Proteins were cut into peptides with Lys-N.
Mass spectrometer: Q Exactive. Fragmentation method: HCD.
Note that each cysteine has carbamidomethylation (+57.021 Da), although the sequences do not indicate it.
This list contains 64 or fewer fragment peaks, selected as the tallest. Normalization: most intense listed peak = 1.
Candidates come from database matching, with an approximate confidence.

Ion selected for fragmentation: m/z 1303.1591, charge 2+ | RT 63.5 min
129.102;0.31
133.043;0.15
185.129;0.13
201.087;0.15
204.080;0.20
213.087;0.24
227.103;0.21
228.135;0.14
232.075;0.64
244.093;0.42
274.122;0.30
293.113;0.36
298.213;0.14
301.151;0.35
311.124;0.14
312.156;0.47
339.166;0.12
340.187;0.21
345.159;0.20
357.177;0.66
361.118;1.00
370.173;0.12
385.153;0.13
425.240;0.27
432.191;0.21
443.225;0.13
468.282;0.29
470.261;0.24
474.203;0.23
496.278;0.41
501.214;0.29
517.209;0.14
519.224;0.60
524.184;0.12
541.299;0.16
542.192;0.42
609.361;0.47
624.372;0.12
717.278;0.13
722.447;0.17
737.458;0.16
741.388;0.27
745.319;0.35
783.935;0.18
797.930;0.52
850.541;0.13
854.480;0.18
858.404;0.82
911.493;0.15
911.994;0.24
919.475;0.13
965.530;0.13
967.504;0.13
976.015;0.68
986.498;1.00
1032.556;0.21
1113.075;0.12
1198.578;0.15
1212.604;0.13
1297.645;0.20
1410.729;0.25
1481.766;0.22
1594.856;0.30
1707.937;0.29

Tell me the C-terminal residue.
It is tyrosine (Y).

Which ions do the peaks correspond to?
311.124 is y2 +EY | 542.192 is y4 +CA | 301.151 is b3 +KGD | 432.191 is b4 +M | 519.224 is b5 +S | 745.319 is b7 +PE | 858.404 is b8 +L | 986.498 is b9 +K | 1198.578 is b11 +PD | 1297.645 is b12 +V | 1410.729 is b13 +L | 1481.766 is b14 +A | 741.388 is b14(2+) | 1594.856 is b15 +L | 797.930 is b15(2+) | 1707.937 is b16 +I | 854.480 is b16(2+) | 911.493 is b17(2+) +N | 976.015 is b18(2+) +E | 1032.556 is b19(2+) +I | 1212.604 is b22(2+) +CAE | 293.113 is y2-H2O | 524.184 is y4-H2O | 501.214 is b5-H2O | 967.504 is b18-NH3(2+) | 185.129 is internal LA | 201.087 is internal AE | 204.080 is internal CA-CO | 213.087 is internal PD | 227.103 is internal PE | 228.135 is internal IN | 232.075 is internal CA | 244.093 is internal NE | 274.122 is internal IC | 298.213 is internal LAL | 312.156 is internal PDV | 339.166 is internal INE-H2O | 340.187 is internal PEL | 345.159 is internal ICA | 357.177 is internal INE | 361.118 is internal CAE | 425.240 is internal PDVL | 468.282 is internal PELK | 470.261 is internal LINE | 474.203 is internal EICA | 496.278 is internal PDVLA | 517.209 is internal NEIC | 609.361 is internal PDVLAL | 133.043 is imm C(cam) | 911.994 is b17(2+) 13C

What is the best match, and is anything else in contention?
{"KGDMSPELKPDVLALINEICAEY": "90%"}

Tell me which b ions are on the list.
b3, b4, b5, b7, b8, b9, b11, b12, b13, b14, b15, b16, b17, b18, b19 and b22.

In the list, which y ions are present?
y2 and y4.

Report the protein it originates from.
Dynein light chain (BOX15_Mlig021901g1, A0A267F0U4), residues 31 to 53 (shared; other genes: 5).